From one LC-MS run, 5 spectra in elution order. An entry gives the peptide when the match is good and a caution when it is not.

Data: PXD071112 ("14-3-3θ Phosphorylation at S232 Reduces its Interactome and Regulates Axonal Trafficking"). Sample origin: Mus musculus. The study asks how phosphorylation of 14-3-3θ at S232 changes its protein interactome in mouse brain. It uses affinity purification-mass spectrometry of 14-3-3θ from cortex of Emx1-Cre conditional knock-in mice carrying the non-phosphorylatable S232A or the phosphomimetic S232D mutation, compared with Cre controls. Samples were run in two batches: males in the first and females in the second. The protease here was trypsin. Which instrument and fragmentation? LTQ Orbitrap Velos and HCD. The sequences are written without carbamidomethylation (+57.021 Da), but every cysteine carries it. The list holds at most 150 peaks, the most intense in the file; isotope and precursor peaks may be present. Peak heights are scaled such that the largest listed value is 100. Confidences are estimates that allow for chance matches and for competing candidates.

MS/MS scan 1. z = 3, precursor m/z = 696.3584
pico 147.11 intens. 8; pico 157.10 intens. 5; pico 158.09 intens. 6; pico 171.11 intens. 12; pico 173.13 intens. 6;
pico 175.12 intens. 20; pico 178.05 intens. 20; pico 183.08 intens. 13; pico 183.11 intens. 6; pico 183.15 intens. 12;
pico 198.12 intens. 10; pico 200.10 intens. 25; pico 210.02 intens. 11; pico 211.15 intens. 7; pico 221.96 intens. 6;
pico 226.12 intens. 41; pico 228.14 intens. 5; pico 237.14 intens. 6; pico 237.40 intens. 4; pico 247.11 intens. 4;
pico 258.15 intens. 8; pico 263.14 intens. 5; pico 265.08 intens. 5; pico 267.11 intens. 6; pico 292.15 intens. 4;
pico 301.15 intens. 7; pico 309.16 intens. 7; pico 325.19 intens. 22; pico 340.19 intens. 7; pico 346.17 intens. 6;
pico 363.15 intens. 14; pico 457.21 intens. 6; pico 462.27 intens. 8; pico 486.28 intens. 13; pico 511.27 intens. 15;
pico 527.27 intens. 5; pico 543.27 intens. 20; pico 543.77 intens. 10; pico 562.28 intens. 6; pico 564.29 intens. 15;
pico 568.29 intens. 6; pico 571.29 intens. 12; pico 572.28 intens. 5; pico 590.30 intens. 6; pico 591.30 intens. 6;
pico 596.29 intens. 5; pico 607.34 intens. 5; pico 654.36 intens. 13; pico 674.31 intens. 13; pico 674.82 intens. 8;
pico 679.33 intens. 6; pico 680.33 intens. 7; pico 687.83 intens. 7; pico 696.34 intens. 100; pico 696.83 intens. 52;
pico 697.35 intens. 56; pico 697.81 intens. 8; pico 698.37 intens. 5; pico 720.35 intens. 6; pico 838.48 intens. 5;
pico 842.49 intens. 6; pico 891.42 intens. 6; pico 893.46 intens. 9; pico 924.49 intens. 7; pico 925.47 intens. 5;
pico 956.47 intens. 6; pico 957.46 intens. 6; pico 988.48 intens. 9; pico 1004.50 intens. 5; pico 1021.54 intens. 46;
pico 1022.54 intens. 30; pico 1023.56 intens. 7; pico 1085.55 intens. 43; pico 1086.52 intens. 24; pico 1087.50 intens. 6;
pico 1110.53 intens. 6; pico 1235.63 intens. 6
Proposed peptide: AQTPQVYTIPPPREQM[Oxidation]SK
Assignment confidence: toss-up
Assignments:
m/z 147.11: y1
m/z 183.08: b2-NH3
m/z 200.10: b2
m/z 301.15: b3
m/z 543.27: y9++
m/z 591.30: y10-NH3++
m/z 891.42: y7
m/z 924.49: y8-CH4SO
m/z 988.48: y8
m/z 1021.54: y9-CH4SO
m/z 1022.54: y9-CH4SO M+1
m/z 1085.55: y9

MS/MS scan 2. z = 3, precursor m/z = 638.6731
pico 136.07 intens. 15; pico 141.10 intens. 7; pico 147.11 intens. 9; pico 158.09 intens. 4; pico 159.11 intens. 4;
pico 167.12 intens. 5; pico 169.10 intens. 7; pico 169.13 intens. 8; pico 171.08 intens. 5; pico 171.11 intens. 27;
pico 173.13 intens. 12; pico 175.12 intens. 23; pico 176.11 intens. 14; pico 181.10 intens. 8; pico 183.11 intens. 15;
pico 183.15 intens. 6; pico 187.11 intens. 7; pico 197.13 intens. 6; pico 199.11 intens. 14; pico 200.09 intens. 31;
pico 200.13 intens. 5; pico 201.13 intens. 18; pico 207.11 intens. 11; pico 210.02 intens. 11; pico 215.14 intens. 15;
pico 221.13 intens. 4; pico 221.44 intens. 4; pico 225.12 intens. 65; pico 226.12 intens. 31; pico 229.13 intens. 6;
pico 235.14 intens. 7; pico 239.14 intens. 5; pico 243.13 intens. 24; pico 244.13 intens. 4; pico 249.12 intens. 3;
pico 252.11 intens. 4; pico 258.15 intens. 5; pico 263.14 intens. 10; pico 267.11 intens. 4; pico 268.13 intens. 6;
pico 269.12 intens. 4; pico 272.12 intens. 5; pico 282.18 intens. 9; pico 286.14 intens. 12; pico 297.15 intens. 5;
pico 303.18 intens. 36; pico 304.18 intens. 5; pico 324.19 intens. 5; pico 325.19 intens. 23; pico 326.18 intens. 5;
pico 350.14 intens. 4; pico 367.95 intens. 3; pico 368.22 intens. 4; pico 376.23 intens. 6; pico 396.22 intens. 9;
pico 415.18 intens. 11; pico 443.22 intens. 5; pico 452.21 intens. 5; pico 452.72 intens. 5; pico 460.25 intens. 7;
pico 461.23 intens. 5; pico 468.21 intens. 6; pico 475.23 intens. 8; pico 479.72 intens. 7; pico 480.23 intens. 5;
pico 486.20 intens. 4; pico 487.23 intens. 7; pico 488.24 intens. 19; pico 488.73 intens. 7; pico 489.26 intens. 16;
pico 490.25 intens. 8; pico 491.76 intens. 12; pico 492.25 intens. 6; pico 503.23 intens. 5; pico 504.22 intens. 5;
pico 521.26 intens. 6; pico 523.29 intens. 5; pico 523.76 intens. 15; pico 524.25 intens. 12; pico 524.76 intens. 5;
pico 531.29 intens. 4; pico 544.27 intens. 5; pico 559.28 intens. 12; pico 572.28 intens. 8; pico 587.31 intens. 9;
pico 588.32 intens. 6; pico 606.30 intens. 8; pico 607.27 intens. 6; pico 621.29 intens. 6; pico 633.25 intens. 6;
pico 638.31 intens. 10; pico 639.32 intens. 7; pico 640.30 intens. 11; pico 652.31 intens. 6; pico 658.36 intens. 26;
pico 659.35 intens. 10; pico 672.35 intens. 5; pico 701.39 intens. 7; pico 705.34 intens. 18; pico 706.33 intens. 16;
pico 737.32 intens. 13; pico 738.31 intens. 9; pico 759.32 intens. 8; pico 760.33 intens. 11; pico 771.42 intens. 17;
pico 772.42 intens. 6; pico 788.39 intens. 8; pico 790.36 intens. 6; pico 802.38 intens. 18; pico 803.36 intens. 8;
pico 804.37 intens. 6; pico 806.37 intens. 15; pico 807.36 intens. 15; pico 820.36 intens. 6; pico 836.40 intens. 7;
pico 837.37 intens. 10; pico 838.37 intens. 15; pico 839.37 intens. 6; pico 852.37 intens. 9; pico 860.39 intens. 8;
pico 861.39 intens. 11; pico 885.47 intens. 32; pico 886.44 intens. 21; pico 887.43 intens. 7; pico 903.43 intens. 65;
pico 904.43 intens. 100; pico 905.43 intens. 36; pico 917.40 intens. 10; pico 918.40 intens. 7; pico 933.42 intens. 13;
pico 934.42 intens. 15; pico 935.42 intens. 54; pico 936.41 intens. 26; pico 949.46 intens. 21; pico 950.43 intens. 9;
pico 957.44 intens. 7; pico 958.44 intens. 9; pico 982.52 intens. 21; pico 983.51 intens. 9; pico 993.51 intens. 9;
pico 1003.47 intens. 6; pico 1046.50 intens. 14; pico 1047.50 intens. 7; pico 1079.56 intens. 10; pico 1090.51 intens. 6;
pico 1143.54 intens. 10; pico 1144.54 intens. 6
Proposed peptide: APQVYVLPPPAEEM[Oxidation]TKK
Assignment confidence: long shot
Assignments:
m/z 136.07: immonium Y
m/z 141.10: a2
m/z 147.11: y1
m/z 169.10: b2
m/z 297.15: b3
m/z 396.22: b4
m/z 475.23: y8++
m/z 523.29: y4
m/z 523.76: y9++
m/z 531.29: a5
m/z 559.28: b5
m/z 572.28: y10++
m/z 658.36: b6
m/z 771.42: b7
m/z 949.46: y8
m/z 982.52: y9-CH4SO
m/z 1046.50: y9
m/z 1047.50: y9 M+1
m/z 1143.54: y10
m/z 1144.54: y10 M+1

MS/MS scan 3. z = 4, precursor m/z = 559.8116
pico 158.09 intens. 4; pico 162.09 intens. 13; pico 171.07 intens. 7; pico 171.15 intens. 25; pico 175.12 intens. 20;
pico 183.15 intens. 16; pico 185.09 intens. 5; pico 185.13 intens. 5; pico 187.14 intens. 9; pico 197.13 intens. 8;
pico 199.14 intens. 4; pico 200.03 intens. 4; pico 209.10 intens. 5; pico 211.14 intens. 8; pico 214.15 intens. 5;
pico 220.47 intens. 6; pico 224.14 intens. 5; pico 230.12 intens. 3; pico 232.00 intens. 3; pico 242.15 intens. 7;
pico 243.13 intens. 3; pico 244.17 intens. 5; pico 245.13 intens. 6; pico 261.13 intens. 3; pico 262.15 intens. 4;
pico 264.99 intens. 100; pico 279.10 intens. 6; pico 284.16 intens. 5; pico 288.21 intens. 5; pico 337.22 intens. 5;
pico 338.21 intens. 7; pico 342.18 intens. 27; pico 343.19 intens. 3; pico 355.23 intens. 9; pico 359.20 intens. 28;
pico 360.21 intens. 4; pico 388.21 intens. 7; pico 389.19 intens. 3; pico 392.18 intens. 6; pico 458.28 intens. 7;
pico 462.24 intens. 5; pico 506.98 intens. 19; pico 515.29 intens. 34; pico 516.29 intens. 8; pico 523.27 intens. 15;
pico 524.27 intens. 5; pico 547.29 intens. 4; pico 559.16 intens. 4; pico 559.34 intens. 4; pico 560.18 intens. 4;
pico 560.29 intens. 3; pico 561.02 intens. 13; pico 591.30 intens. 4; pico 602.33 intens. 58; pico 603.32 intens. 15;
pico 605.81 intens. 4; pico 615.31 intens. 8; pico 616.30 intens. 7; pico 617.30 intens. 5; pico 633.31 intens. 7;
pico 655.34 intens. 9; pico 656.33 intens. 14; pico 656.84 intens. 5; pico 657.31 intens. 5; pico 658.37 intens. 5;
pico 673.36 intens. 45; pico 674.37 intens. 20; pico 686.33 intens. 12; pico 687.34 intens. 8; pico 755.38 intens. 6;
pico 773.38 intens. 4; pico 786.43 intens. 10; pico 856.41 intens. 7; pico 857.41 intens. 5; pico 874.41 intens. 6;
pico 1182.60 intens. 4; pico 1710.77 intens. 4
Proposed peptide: SGTSPKLLIYSTSNLASGVPSR picked at isotope +1
Assignment confidence: very likely
Assignments:
m/z 158.09: y1-NH3
m/z 175.12: y1
m/z 245.13: y2-NH3
m/z 262.15: y2
m/z 284.16: internal VPS
m/z 342.18: y3-NH3
m/z 359.20: y3
m/z 360.21: y3 M+1
m/z 458.28: y4
m/z 515.29: y5
m/z 516.29: y5 M+1
m/z 602.33: y6
m/z 655.34: y7-H2O
m/z 656.33: y7-NH3
m/z 673.36: y7
m/z 786.43: y8

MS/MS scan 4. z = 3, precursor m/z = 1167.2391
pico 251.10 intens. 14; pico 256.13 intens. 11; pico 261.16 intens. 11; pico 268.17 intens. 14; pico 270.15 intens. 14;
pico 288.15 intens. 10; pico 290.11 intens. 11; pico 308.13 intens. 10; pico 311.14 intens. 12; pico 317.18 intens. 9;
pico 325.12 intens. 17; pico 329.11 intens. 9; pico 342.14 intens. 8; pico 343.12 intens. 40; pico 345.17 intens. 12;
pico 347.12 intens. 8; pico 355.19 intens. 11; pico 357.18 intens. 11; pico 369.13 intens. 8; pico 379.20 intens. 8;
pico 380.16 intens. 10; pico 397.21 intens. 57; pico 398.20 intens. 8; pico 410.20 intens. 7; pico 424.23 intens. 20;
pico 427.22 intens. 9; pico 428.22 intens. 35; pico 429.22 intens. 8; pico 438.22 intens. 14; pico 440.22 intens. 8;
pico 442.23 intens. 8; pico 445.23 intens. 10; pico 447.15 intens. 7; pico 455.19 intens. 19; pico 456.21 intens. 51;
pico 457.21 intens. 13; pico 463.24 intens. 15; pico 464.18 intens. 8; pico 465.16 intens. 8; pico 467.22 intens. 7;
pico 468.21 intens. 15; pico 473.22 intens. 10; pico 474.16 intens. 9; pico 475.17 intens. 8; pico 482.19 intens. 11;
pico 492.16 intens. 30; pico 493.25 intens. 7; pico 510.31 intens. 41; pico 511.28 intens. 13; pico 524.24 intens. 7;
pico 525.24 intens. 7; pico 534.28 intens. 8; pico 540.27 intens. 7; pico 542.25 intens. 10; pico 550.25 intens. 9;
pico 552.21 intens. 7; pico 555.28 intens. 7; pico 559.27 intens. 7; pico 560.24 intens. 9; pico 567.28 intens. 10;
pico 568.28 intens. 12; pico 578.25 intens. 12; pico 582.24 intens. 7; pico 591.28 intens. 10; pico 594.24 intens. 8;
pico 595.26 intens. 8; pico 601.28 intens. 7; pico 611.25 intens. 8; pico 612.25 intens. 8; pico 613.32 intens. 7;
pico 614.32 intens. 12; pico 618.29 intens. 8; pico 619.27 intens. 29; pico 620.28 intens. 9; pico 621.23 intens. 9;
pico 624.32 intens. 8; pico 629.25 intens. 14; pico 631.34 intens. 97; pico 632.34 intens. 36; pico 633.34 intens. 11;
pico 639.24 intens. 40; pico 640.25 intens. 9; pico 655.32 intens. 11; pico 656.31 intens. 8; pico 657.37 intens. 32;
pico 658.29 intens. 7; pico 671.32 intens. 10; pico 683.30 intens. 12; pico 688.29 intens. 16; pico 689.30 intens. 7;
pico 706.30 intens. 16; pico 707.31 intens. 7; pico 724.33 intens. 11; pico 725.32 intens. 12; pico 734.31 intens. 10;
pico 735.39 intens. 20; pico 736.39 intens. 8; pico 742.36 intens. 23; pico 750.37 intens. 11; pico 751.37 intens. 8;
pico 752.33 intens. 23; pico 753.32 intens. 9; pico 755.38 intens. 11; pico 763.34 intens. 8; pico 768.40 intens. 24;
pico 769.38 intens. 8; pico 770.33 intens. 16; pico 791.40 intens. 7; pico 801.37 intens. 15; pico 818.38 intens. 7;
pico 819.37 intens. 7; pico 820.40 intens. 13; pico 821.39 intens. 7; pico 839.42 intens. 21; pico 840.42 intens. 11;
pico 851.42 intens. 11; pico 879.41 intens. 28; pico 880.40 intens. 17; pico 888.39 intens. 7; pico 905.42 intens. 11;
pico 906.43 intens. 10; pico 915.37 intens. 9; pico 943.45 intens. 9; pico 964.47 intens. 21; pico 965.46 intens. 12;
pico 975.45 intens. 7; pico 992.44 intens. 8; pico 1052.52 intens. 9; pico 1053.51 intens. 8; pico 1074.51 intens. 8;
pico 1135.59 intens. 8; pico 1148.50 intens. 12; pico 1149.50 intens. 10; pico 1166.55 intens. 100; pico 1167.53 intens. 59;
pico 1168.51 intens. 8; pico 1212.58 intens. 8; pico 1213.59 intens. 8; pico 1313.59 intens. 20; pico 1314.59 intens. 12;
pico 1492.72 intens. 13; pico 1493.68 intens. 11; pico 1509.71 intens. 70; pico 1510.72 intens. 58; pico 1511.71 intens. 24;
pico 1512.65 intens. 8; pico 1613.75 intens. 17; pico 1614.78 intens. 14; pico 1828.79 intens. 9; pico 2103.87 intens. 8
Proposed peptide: VGGPSKEGGAGAVDEDDFIKAFTDVPSVQIYSSR picked at isotope +1
Assignment confidence: toss-up
Assignments:
m/z 398.20: b5
m/z 440.22: b11-H2O++
m/z 534.28: b13++
m/z 656.31: b15++
m/z 735.39: y6-H2O
m/z 736.39: y6-H2O M+1
m/z 769.38: b9
m/z 965.46: b20++
m/z 1074.51: b22++
m/z 1135.59: y10

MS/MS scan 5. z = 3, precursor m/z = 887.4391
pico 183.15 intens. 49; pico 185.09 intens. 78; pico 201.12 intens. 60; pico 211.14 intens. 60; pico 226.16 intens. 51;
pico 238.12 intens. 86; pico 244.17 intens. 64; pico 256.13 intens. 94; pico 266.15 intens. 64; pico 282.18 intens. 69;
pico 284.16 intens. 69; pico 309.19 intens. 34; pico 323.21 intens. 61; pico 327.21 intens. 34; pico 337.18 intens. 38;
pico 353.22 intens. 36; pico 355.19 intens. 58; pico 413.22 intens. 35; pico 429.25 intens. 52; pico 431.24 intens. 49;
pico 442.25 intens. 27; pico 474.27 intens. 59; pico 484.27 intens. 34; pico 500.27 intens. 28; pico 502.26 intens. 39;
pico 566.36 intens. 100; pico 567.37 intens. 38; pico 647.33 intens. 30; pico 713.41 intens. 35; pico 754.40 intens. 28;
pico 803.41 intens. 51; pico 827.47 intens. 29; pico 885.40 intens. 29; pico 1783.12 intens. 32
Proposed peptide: VTGVYELSLCHVADAGSPGMQ[Deamidated]RRR
Assignment confidence: toss-up
Assignments:
m/z 201.12: b2
m/z 244.17: y3++
m/z 502.26: b5-H2O